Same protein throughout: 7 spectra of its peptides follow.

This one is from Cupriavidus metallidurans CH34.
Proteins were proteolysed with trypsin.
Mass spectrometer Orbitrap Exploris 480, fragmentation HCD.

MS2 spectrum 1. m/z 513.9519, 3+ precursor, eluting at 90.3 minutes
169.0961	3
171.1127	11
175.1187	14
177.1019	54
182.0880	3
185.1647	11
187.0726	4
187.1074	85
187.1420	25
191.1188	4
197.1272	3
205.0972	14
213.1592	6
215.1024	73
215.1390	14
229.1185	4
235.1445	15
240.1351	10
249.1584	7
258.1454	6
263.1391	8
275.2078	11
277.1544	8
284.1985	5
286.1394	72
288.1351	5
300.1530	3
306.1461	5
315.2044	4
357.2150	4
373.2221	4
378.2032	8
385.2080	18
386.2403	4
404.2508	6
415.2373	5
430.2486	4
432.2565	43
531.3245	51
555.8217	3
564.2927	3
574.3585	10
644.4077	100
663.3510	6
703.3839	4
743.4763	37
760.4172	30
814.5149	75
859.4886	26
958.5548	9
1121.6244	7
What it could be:
  GFTLYVVGEGIEKK (99%)
Peak annotations:
169.0961	3 (?)
171.1127	11 (?)
175.1187	14 (?)
177.1019	54 (a2)
182.0880	3 (?)
185.1647	11 (?)
187.0726	4 (?)
187.1074	85 (?)
187.1420	25 (?)
191.1188	4 (?)
197.1272	3 (?)
205.0972	14 (b2)
213.1592	6 (?)
215.1024	73 (?)
215.1390	14 (?)
229.1185	4 (?)
235.1445	15 (?)
240.1351	10 (?)
249.1584	7 (?)
258.1454	6 (?)
263.1391	8 (?)
275.2078	11 (y2)
277.1544	8 (?)
284.1985	5 (?)
286.1394	72 (?)
288.1351	5 (b3-H2O)
300.1530	3 (int(EGI))
306.1461	5 (b3)
315.2044	4 (?)
357.2150	4 (?)
373.2221	4 (?)
378.2032	8 (int(TLY))
385.2080	18 (?)
386.2403	4 (y3-H2O)
404.2508	6 (y3)
415.2373	5 (?)
430.2486	4 (y8(2+))
432.2565	43 (?)
531.3245	51 (?)
555.8217	3 (?)
564.2927	3 (?)
574.3585	10 (y5)
644.4077	100 (?)
663.3510	6 (b6-H2O)
703.3839	4 (?)
743.4763	37 (?)
760.4172	30 (y7)
814.5149	75 (?)
859.4886	26 (y8)
958.5548	9 (y9)
1121.6244	7 (y10)
Further peaks fit a co-eluting peptide: DVAVLVGSLR (2+, m/z 514.81): y1 175.1187, b2 215.1024, b3 286.1394, b4 385.2080, y4 432.2565, y5 531.3245, y6 644.4077, y7 743.4763, y8 814.5149

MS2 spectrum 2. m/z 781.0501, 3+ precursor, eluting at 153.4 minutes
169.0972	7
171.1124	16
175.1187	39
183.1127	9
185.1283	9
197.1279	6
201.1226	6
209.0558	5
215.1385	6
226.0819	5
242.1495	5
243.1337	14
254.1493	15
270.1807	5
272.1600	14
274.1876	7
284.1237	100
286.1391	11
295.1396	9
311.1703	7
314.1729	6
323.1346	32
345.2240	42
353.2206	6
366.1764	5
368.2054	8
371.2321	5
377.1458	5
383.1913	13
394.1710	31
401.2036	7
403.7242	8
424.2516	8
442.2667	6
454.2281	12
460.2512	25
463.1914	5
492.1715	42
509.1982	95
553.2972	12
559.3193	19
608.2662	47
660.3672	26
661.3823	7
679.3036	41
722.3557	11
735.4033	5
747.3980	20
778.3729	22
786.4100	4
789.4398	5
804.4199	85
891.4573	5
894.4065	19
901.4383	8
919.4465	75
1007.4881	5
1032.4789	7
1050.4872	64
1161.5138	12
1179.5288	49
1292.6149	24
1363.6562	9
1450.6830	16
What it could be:
  [Gln->pyro-Glu]-QNPADVAVLSALEMDGSTVDAVR (99%)
Peak annotations:
169.0972	7 (int(PA))
171.1124	16 (int(VA))
175.1187	39 (y1)
183.1127	9 (int(LS-H2O))
185.1283	9 (int(AL))
197.1279	6 (?)
201.1226	6 (int(LS))
209.0558	5 (b2-NH3)
215.1385	6 (int(LE-CO))
226.0819	5 (b2)
242.1495	5 (?)
243.1337	14 (int(LE))
254.1493	15 (int(LSA-H2O))
270.1807	5 (int(VAV))
272.1600	14 (int(LSA))
274.1876	7 (y2)
284.1237	100 (int(PAD))
286.1391	11 (int(ADV))
295.1396	9 (a3)
311.1703	7 (?)
314.1729	6 (int(ALE))
323.1346	32 (b3)
345.2240	42 (y3)
353.2206	6 (?)
366.1764	5 (a4)
368.2054	8 (?)
371.2321	5 (?)
377.1458	5 (b4-NH3)
383.1913	13 (int(PADV))
394.1710	31 (b4)
401.2036	7 (int(SALE))
403.7242	8 (?)
424.2516	8 (?)
442.2667	6 (?)
454.2281	12 (int(PADVA))
460.2512	25 (y4)
463.1914	5 (?)
492.1715	42 (b5-NH3)
509.1982	95 (b5)
553.2972	12 (int(PADVAV))
559.3193	19 (y5)
608.2662	47 (b6)
660.3672	26 (y6)
661.3823	7 (?)
679.3036	41 (b7)
722.3557	11 (?)
735.4033	5 (?)
747.3980	20 (y7)
778.3729	22 (b8)
786.4100	4 (y8-H2O)
789.4398	5 (?)
804.4199	85 (y8)
891.4573	5 (b9)
894.4065	19 (?)
901.4383	8 (y9-H2O)
919.4465	75 (y9)
1007.4881	5 (?)
1032.4789	7 (y10-H2O)
1050.4872	64 (y10)
1161.5138	12 (y11-H2O)
1179.5288	49 (y11)
1292.6149	24 (y12)
1363.6562	9 (y13)
1450.6830	16 (y14)

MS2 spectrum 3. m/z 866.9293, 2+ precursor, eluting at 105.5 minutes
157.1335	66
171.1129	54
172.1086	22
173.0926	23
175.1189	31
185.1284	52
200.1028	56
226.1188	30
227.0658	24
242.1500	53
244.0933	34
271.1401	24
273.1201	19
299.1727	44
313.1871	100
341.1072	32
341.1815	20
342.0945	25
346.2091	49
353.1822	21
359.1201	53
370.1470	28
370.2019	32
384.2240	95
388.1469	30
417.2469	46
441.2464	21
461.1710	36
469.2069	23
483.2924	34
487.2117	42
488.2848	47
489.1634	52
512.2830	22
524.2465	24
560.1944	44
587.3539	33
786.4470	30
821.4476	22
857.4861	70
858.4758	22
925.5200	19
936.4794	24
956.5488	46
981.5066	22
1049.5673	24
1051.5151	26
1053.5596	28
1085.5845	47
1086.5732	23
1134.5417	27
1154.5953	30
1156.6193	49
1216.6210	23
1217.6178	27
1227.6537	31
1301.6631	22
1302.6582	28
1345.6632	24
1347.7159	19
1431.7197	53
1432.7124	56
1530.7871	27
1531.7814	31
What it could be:
  QDDFAAEVAAQVAAAQK (99%)
Peak annotations:
157.1335	66 (?)
171.1129	54 (?)
172.1086	22 (?)
173.0926	23 (?)
175.1189	31 (?)
185.1284	52 (?)
200.1028	56 (?)
226.1188	30 (?)
227.0658	24 (b2-NH3)
242.1500	53 (?)
244.0933	34 (b2)
271.1401	24 (int(AAQ))
273.1201	19 (?)
299.1727	44 (int(AQV))
313.1871	100 (int(VAAA))
341.1072	32 (b3-H2O)
341.1815	20 (?)
342.0945	25 (b3-NH3)
346.2091	49 (y3)
353.1822	21 (?)
359.1201	53 (b3)
370.1470	28 (?)
370.2019	32 (?)
384.2240	95 (?)
388.1469	30 (?)
417.2469	46 (y4)
441.2464	21 (?)
461.1710	36 (?)
469.2069	23 (?)
483.2924	34 (?)
487.2117	42 (?)
488.2848	47 (y5)
489.1634	52 (b4-NH3)
512.2830	22 (?)
524.2465	24 (?)
560.1944	44 (b5-NH3)
587.3539	33 (y6)
786.4470	30 (y8)
821.4476	22 (?)
857.4861	70 (y9)
858.4758	22 (?)
925.5200	19 (?)
936.4794	24 (?)
956.5488	46 (y10)
981.5066	22 (?)
1049.5673	24 (?)
1051.5151	26 (?)
1053.5596	28 (?)
1085.5845	47 (y11)
1086.5732	23 (?)
1134.5417	27 (?)
1154.5953	30 (?)
1156.6193	49 (y12)
1216.6210	23 (?)
1217.6178	27 (?)
1227.6537	31 (y13)
1301.6631	22 (?)
1302.6582	28 (?)
1345.6632	24 (?)
1347.7159	19 (?)
1431.7197	53 (?)
1432.7124	56 (?)
1530.7871	27 (?)
1531.7814	31 (?)
Further peaks fit a co-eluting peptide: AVAFM[Oxidation]M[Oxidation]DDALLYGER (2+, m/z 867.40): b2 171.1129, y1 175.1189, b3 242.1500, y4 524.2465, y7 821.4476, y8 936.4794

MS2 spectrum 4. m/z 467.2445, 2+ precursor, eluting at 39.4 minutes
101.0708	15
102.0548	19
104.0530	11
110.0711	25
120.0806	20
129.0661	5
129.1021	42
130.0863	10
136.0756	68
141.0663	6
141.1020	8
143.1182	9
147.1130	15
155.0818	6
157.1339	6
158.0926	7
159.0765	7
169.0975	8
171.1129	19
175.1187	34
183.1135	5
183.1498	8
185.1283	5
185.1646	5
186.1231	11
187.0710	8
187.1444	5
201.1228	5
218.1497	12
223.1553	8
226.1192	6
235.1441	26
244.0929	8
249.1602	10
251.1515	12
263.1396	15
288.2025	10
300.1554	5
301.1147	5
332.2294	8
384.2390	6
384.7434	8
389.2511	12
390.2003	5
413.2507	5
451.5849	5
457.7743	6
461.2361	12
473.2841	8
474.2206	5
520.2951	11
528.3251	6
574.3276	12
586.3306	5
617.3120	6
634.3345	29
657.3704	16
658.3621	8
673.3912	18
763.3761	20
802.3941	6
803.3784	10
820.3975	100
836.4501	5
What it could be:
  IGENMTIR (99%)
Peak annotations:
101.0708	15 (?)
102.0548	19 (imm(E))
104.0530	11 (imm(M))
110.0711	25 (?)
120.0806	20 (?)
129.0661	5 (?)
129.1021	42 (?)
130.0863	10 (?)
136.0756	68 (?)
141.0663	6 (?)
141.1020	8 (?)
143.1182	9 (a2)
147.1130	15 (?)
155.0818	6 (?)
157.1339	6 (?)
158.0926	7 (y1-NH3)
159.0765	7 (?)
169.0975	8 (?)
171.1129	19 (b2)
175.1187	34 (y1)
183.1135	5 (?)
183.1498	8 (?)
185.1283	5 (?)
185.1646	5 (?)
186.1231	11 (?)
187.0710	8 (?)
187.1444	5 (?)
201.1228	5 (?)
218.1497	12 (?)
223.1553	8 (?)
226.1192	6 (?)
235.1441	26 (?)
244.0929	8 (?)
249.1602	10 (?)
251.1515	12 (?)
263.1396	15 (?)
288.2025	10 (y2)
300.1554	5 (b3)
301.1147	5 (int(GEN))
332.2294	8 (?)
384.2390	6 (?)
384.7434	8 (?)
389.2511	12 (y3)
390.2003	5 (?)
413.2507	5 (?)
451.5849	5 (?)
457.7743	6 (?)
461.2361	12 (?)
473.2841	8 (?)
474.2206	5 (?)
520.2951	11 (y4)
528.3251	6 (?)
574.3276	12 (?)
586.3306	5 (?)
617.3120	6 (y5-NH3)
634.3345	29 (y5)
657.3704	16 (?)
658.3621	8 (?)
673.3912	18 (?)
763.3761	20 (y6)
802.3941	6 (y7-H2O)
803.3784	10 (y7-NH3)
820.3975	100 (y7)
836.4501	5 (?)

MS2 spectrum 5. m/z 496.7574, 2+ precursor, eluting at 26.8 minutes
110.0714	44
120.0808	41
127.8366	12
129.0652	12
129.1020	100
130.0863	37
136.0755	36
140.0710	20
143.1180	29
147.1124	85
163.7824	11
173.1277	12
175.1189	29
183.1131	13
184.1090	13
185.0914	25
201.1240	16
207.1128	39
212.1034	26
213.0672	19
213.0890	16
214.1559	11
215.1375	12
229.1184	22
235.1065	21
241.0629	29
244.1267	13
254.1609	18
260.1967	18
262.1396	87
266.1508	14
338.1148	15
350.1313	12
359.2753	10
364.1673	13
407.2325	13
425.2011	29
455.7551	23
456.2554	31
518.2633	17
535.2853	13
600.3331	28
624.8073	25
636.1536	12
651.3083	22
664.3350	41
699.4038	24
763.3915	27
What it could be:
  QTVEQM[Oxidation]LK (99%)
Peak annotations:
110.0714	44 (?)
120.0808	41 (?)
127.8366	12 (?)
129.0652	12 (?)
129.1020	100 (y1-H2O)
130.0863	37 (y1-NH3)
136.0755	36 (?)
140.0710	20 (?)
143.1180	29 (?)
147.1124	85 (y1)
163.7824	11 (?)
173.1277	12 (?)
175.1189	29 (?)
183.1131	13 (?)
184.1090	13 (?)
185.0914	25 (?)
201.1240	16 (?)
207.1128	39 (?)
212.1034	26 (b2-H2O)
213.0672	19 (?)
213.0890	16 (b2-NH3)
214.1559	11 (?)
215.1375	12 (?)
229.1184	22 (?)
235.1065	21 (?)
241.0629	29 (?)
244.1267	13 (?)
254.1609	18 (?)
260.1967	18 (y2)
262.1396	87 (?)
266.1508	14 (?)
338.1148	15 (?)
350.1313	12 (?)
359.2753	10 (?)
364.1673	13 (?)
407.2325	13 (y3)
425.2011	29 (?)
455.7551	23 (?)
456.2554	31 (?)
518.2633	17 (y4-NH3)
535.2853	13 (y4)
600.3331	28 (y5-CH4SO)
624.8073	25 (?)
636.1536	12 (?)
651.3083	22 (?)
664.3350	41 (y5)
699.4038	24 (y6-CH4SO)
763.3915	27 (y6)

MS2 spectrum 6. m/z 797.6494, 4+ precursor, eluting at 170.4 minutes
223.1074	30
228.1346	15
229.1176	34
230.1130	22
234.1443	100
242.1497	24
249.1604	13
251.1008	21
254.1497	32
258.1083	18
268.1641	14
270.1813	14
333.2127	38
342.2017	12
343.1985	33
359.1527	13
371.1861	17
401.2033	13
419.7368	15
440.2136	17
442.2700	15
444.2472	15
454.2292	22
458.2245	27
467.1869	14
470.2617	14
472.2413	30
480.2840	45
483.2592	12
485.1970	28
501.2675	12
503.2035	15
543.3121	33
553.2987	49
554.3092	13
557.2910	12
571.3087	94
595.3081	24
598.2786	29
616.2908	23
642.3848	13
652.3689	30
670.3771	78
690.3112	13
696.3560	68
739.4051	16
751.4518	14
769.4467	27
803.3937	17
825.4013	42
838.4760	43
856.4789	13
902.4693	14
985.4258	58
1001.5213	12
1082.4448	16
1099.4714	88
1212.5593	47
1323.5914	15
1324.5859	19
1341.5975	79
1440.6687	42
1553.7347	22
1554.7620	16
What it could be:
  VTAEGIVVSYIDGTTGALVELNC[Carbamidomethyl]ETDFVSK (99%)
Peak annotations:
223.1074	30 (int(SY-CO))
228.1346	15 (int(LN))
229.1176	34 (int(ID))
230.1130	22 (int(TGA))
234.1443	100 (y2)
242.1497	24 (int(GAL))
249.1604	13 (?)
251.1008	21 (int(SY))
254.1497	32 (b3-H2O)
258.1083	18 (int(AEG))
268.1641	14 (?)
270.1813	14 (int(GIV))
333.2127	38 (y3)
342.2017	12 (int(LVE))
343.1985	33 (int(TGAL))
359.1527	13 (?)
371.1861	17 (?)
401.2033	13 (b4)
419.7368	15 (?)
440.2136	17 (b5-H2O)
442.2700	15 (?)
444.2472	15 (?)
454.2292	22 (?)
458.2245	27 (b5)
467.1869	14 (?)
470.2617	14 (?)
472.2413	30 (?)
480.2840	45 (y4)
483.2592	12 (?)
485.1970	28 (?)
501.2675	12 (?)
503.2035	15 (?)
543.3121	33 (a6)
553.2987	49 (b6-H2O)
554.3092	13 (?)
557.2910	12 (?)
571.3087	94 (b6)
595.3081	24 (y5)
598.2786	29 (?)
616.2908	23 (?)
642.3848	13 (a7)
652.3689	30 (b7-H2O)
670.3771	78 (b7)
690.3112	13 (?)
696.3560	68 (y6)
739.4051	16 (?)
751.4518	14 (?)
769.4467	27 (b8)
803.3937	17 (?)
825.4013	42 (y7)
838.4760	43 (?)
856.4789	13 (b9)
902.4693	14 (?)
985.4258	58 (y8)
1001.5213	12 (b10-H2O)
1082.4448	16 (y9-NH3)
1099.4714	88 (y9)
1212.5593	47 (y10)
1323.5914	15 (y11-H2O)
1324.5859	19 (y11-H2O+i)
1341.5975	79 (y11)
1440.6687	42 (y12)
1553.7347	22 (?)
1554.7620	16 (?)

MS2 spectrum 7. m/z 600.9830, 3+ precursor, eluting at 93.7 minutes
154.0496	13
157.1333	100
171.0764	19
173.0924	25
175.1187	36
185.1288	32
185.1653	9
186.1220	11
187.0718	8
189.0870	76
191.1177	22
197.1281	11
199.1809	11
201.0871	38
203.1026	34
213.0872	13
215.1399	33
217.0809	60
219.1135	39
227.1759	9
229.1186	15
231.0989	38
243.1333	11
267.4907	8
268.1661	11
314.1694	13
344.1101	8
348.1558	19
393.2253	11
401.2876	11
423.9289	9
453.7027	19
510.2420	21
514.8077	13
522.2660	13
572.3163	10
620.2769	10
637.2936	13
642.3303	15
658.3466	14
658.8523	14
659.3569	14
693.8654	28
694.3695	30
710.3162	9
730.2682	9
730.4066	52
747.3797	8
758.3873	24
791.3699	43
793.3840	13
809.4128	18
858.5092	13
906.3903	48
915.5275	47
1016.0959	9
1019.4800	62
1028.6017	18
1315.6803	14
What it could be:
  ALTEADGDLGKAEELLR (99%)
Peak annotations:
154.0496	13 (?)
157.1333	100 (a2)
171.0764	19 (?)
173.0924	25 (?)
175.1187	36 (y1)
185.1288	32 (b2)
185.1653	9 (?)
186.1220	11 (?)
187.0718	8 (?)
189.0870	76 (?)
191.1177	22 (?)
197.1281	11 (?)
199.1809	11 (?)
201.0871	38 (?)
203.1026	34 (?)
213.0872	13 (?)
215.1399	33 (?)
217.0809	60 (?)
219.1135	39 (?)
227.1759	9 (?)
229.1186	15 (?)
231.0989	38 (?)
243.1333	11 (?)
267.4907	8 (?)
268.1661	11 (b3-H2O)
314.1694	13 (?)
344.1101	8 (?)
348.1558	19 (?)
393.2253	11 (?)
401.2876	11 (y3)
423.9289	9 (?)
453.7027	19 (?)
510.2420	21 (?)
514.8077	13 (y9(2+))
522.2660	13 (?)
572.3163	10 (y10(2+))
620.2769	10 (?)
637.2936	13 (?)
642.3303	15 (?)
658.3466	14 (y12(2+))
658.8523	14 (y12(2+)+i)
659.3569	14 (y12(2+)+2i)
693.8654	28 (y13(2+))
694.3695	30 (y13(2+)+i)
710.3162	9 (?)
730.2682	9 (?)
730.4066	52 (y6)
747.3797	8 (?)
758.3873	24 (y14(2+))
791.3699	43 (?)
793.3840	13 (?)
809.4128	18 (?)
858.5092	13 (y7)
906.3903	48 (?)
915.5275	47 (y8)
1016.0959	9 (?)
1019.4800	62 (?)
1028.6017	18 (y9)
1315.6803	14 (y12)

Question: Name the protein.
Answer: Elongation factor Ts (tsf, Q1LNF7).

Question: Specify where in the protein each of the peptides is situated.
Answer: ALTEADGDLGKAEELLR (26-42), VTAEGIVVSYIDGTTGALVELNCETDFVSK (56-85), QNPADVAVLSALEMDGSTVDAVR (103-125), IGENMTIR (132-139), QTVEQMLK (246-253), GFTLYVVGEGIEKK (261-274), QDDFAAEVAAQVAAAQK (275-291).

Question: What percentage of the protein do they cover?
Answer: They account for 117 of the protein's 292 residues (40%).